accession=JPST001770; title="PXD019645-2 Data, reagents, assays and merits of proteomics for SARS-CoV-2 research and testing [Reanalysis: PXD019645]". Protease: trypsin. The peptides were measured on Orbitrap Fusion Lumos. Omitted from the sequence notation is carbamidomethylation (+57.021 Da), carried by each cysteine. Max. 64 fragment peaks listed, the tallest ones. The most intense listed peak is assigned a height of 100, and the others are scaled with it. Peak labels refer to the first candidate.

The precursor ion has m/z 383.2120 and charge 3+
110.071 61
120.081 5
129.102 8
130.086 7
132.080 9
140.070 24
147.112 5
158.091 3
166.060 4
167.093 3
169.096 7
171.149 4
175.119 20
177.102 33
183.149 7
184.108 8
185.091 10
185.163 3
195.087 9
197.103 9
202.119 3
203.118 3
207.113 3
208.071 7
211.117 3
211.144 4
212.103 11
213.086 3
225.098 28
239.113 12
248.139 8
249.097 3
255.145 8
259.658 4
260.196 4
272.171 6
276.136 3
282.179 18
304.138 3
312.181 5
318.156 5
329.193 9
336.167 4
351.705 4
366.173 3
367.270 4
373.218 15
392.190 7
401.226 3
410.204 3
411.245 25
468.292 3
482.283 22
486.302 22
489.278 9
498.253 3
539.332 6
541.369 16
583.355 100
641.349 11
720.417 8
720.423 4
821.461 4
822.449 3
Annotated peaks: Imm-H 110.071 | y(1)-NH3 158.091 | y(1) 175.119 | internal PL-CO 183.149 | a(2) 202.119 | internal TH-CO 211.117 | internal PL 211.144 | b(2)-H2O 212.103 | b(2)-NH3 213.086 | internal TH 239.113 | y(2)-NH3 255.145 | y(2) 272.171 | internal PTH-H2O 318.156 | internal PTH 336.167 | y(6)-H2O++ 351.705 | y(3) 373.218 | b(4)-H2O 410.204 | y(4)-H2O 468.292 | y(4) 486.302 | y(5) 583.355 | y(6) 720.417 | y(7) 821.461
Interpretation: QTPTHPLTPR
Estimated confidence: 99%
Elemental formula: C50H82N16O15 | Matched intensity: 46% | Bonds covered: 7 of 9 | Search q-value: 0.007 | Measured neutral mass: 1146.614 Da